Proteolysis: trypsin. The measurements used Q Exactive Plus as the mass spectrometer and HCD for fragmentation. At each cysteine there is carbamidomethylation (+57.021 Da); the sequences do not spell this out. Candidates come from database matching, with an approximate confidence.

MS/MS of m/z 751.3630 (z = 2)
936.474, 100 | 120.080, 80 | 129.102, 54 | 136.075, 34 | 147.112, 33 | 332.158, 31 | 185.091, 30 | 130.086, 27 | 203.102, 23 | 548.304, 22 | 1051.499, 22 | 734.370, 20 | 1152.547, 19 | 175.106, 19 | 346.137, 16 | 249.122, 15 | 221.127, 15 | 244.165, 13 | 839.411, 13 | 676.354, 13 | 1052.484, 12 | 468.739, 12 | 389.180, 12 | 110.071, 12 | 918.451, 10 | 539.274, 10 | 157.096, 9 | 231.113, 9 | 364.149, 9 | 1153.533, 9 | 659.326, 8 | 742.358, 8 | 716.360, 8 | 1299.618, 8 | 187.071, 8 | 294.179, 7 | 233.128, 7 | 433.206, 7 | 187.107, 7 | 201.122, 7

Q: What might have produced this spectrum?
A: TTFTDPYQGTATAK
Probability: 99%

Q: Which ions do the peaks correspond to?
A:
120.080: imm(F)
129.102: y1-H2O
130.086: y1-NH3
136.075: imm(Y)
147.112: y1
175.106: a2
185.091: b2-H2O
201.122: y2-NH3
203.102: b2
221.127: internal-TF-CO
231.113: internal-TF-H2O
249.122: internal-TF
332.158: b3-H2O
346.137: internal-FTD-H2O
364.149: internal-FTD
389.180: internal-PYQ
433.206: b4-H2O
468.739: y9++
548.304: y6
659.326: y7-NH3
676.354: y7
742.358: prec-H2O++
839.411: y8
936.474: y9
1051.499: y10
1152.547: y11
1299.618: y12

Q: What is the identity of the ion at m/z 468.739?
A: Ion y9++ is the peak at m/z 468.739: the last 9 residues (PYQGTATAK), charge 2+.